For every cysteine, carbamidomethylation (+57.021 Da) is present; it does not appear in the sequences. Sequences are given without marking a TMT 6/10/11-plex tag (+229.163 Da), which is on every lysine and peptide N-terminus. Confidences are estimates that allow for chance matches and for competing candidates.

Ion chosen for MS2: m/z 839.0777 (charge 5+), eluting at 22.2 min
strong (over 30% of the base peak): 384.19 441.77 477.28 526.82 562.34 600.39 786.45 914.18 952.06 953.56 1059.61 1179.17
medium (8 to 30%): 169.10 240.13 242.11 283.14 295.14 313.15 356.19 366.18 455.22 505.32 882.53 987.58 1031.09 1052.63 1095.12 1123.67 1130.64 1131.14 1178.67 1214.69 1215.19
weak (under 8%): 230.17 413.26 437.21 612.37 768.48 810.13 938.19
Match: LASVPAGGAVAVSAAPGSAAPAAGSAPAAAEEKKDEK
Posterior probability: 0.90
Bond coverage: 16 of 36; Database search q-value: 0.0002; From protein: Large ribosomal subunit protein P2 (RPLP2, P05387); Residues: 62-98; Organism: Homo sapiens; Measured neutral mass: 4190.352 Da
Fragment ions: 505.32 is y2; 952.06 is y11 2+; 987.58 is y12 2+; 1031.09 is y13 2+; 1059.61 is y14 2+; 1095.12 is y15 2+; 1130.64 is y16 2+; 1179.17 is y17 2+; 786.45 is y17 3+; 1214.69 is y18 2+; 810.13 is y18 3+; 914.18 is y22 3+; 600.39 is b4; 768.48 is b6; 882.53 is b8; 953.56 is b9; 1052.63 is b10; 1123.67 is b11; 169.10 is internal-PA; 240.13 is internal-AAP; 242.11 is internal-PGS; 283.14 is internal-PAGG; 313.15 is internal-APGS; 384.19 is internal-PGSAA; 455.22 is internal-PAAGSA; 230.17 is intact tag; 1131.14 is y16 2+ 13C; 1215.19 is y18 2+ 13C

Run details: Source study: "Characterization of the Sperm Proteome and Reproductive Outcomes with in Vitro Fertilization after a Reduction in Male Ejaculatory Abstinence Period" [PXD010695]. Taxonomy: Homo sapiens. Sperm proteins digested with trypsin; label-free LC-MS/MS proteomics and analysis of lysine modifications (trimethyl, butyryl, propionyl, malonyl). Recorded for this sample: material: sperm from semen; clinical group: normal. Peptides were produced with trypsin as the protease. MS2 spectra: HCD, acquired on Orbitrap Fusion.